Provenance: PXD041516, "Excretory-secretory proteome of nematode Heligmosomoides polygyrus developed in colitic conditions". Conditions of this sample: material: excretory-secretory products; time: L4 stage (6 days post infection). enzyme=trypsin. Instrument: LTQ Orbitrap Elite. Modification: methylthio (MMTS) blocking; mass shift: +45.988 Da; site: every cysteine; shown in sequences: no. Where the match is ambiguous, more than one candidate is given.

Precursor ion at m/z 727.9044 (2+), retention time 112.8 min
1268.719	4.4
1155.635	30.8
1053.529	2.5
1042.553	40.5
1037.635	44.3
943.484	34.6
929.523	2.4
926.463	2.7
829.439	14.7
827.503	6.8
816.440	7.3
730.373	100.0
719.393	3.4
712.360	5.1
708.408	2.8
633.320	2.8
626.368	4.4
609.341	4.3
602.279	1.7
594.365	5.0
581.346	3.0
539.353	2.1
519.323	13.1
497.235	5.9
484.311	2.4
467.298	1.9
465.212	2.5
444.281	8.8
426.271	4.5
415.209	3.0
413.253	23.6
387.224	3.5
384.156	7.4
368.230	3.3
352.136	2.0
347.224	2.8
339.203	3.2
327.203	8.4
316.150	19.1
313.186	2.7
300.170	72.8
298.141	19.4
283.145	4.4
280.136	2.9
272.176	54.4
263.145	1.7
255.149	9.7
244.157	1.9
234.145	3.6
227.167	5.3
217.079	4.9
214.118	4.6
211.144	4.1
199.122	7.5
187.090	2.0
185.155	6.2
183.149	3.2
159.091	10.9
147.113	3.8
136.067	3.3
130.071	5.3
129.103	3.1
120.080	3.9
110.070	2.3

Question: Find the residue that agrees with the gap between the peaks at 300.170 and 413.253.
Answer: That is a gap of 113.083, so it matches leucine or isoleucine (L/I) (residue mass 113.084).

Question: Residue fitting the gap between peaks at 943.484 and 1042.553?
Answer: The gap is 99.069, which matches valine (V), residue mass 99.068.

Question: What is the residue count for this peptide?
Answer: The peptide has 13 residues.

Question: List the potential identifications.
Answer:
- WLIVNVPGNDISK	99%

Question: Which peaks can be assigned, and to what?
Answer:
129.103	y1-18
147.113	y1
159.091	immonium W
214.118	internal-VN
234.145	y2
272.176	a2
298.141	internal-DIS-18
300.170	b2
313.186	internal-VNV
316.150	internal-DIS
327.203	internal-IVN
413.253	b3
426.271	internal-IVNV
497.235	internal-PGNDI
609.341	b5-17
626.368	b5
633.320	y6
708.408	b6-17
712.360	y7-18
719.393	p-17^2
730.373	y7
829.439	y8
926.463	y9-17
943.484	y9
1042.553	y10
1155.635	y11
1268.719	y12

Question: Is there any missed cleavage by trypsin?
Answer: Zero.

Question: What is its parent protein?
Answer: Phosphatidylethanolamine-binding protein (A0A183F387), residues 101 to 113; the same sequence is also encoded elsewhere (other genes: 1).